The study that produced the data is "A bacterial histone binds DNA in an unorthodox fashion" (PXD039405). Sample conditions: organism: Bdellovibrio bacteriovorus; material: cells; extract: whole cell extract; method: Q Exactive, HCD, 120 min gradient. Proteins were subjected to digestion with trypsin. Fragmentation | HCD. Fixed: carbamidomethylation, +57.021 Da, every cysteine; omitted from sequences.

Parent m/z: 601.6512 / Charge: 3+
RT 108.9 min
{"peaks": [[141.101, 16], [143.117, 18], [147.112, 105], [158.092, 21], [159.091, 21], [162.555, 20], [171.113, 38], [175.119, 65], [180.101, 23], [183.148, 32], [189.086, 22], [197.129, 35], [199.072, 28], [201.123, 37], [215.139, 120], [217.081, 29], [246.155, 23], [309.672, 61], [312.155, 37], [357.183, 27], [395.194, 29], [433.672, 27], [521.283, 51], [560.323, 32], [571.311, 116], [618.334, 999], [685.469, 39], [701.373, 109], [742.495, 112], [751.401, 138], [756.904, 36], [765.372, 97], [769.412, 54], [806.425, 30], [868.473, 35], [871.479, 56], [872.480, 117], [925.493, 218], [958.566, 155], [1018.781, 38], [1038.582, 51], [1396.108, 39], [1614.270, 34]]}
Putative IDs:
* KVDIDPTVGLM[+15.9949]PFQAR: very strong
Molecular formula: C80H131N21O24S; Calculated mass: 1801.9397 Da; Precursor mass error: -4.4 ppm; Backbone bonds with an ion: 9 of 15; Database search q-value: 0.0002; Protein: Succinate--CoA ligase [ADP-forming] subunit beta (sucC, Q6MGW1); Position in protein: 146-161
Labelled peaks: 143.117 -> GL-CO internal, 158.092 -> y1-NH3, 171.113 -> GL internal, 175.119 -> y1, 201.123 -> TV internal, 246.155 -> y2, 309.672 -> y5 2+, 357.183 -> y3-NH3, 521.283 -> y4, 571.311 -> b5, 618.334 -> y5, 701.373 -> y6-CH4SO, 751.401 -> b7-H2O, 765.372 -> y6, 769.412 -> b7, 868.473 -> b8, 871.479 -> y8-CH4SO, 925.493 -> b9, 1038.582 -> b10